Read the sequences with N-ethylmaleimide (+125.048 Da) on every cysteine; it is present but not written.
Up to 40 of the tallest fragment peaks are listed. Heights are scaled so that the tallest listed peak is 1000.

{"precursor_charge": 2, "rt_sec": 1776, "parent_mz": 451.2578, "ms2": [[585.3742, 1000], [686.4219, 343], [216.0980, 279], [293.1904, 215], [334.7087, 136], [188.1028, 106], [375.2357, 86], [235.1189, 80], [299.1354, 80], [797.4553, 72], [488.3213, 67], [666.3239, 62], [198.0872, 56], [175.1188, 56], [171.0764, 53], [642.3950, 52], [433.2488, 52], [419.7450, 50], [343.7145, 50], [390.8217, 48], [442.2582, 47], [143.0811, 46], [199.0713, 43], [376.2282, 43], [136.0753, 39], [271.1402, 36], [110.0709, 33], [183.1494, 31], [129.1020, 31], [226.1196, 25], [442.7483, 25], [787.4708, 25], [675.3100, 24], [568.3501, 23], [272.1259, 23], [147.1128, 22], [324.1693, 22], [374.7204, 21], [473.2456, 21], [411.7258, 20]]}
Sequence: NTTPITVR (99%)
Modified residues: none
Elemental formula: C38H68N12O13
Calculated monoisotopic mass: 900.5029 Da
Precursor mass error: -2.0 ppm
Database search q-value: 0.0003
Residues whose order the peaks leave open: T6-V7
Peak identities: 585.3742 y5; 686.4219 y6; 216.0980 b2; 293.1904 y5^2; 334.7087 y6-H2O^2; 188.1028 a2; 375.2357 y3; 299.1354 b3-H2O; 488.3213 y4; 198.0872 b2-H2O; 175.1188 y1; 343.7145 y6^2; 442.2582 p-H2O^2; 199.0713 b2-NH3; 442.7483 p-NH3^2; 787.4708 y7; 568.3501 y5-NH3

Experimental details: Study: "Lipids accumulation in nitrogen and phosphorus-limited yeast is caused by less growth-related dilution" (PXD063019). Species in the dataset: Yarrowia lipolytica and Rhodotorula toruloides. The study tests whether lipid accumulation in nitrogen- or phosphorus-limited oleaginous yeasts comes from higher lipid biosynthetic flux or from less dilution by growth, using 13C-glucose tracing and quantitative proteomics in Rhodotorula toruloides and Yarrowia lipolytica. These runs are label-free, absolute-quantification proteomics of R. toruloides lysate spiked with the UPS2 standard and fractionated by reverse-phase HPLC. Sample details: strain: IFO0880; material: cells; method: label-free data-dependent acquisition, Orbitrap Fusion Lumos. Digestion was done with trypsin. Fragment ions were generated by HCD.